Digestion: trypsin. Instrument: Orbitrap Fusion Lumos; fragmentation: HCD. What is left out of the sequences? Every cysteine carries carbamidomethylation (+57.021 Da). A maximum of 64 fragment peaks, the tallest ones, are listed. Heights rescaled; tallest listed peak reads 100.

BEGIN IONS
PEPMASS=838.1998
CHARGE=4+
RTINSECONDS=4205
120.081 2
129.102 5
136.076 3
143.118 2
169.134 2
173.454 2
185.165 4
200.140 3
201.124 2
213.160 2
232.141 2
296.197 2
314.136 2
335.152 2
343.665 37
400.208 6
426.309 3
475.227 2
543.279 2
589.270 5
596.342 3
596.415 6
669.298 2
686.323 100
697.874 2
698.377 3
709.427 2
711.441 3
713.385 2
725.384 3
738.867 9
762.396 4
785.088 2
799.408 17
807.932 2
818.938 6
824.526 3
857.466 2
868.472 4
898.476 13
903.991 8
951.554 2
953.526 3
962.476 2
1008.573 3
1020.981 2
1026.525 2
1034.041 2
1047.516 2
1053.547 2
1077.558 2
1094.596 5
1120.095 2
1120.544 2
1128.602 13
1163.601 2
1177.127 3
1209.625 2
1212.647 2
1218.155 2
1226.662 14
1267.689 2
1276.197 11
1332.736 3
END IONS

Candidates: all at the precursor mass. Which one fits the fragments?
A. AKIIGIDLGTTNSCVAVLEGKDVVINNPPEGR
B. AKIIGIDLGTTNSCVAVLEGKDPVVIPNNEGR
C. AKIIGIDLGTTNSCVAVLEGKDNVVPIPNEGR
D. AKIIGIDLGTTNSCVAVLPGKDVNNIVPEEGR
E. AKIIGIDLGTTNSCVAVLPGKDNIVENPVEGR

B fits best. How many b and y ions match? 17 for A, 29 for B, 18 for C, 15 for D and 13 for E.

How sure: 98%
Interpreted peaks: y(6)+ (686.32), y(6)++ (343.67), y(7)+ (799.41), b(24)++ (1226.66), b(22)++ (1128.60), y(8)+ (898.48), b(25)++ (1276.20), y(17)++ (903.99), b(6)+ (596.42), y(15)++ (818.94), y(7)++ (400.21), y(10)+ (1094.60), y(5)+ (589.27), internal VL-CO (185.17), y(16)++ (868.47), y(14)++ (762.40), y(18)++ (953.53), b(4)+ (426.31), b(7)+ (711.44), b(2)+ (200.14), b(23)++ (1177.13), y(13)++ isotope (698.38), b(26)++ (1332.74), b(8)+ (824.53), y(2)+ (232.14), y(4)+ (475.23), y(6)-NH3++ (335.15), y(13)++ (697.87), y(11)+ (1209.63), b(17)++ (857.47), b(13)-NH3+ (1267.69), b(16)++ (807.93), internal VL (213.16), y(6)-NH3+ (669.30), b(24)-NH3++ (1218.16), b(22)-NH3++ (1120.10), b(23)+++ (785.09), b(3)-NH3+ (296.20)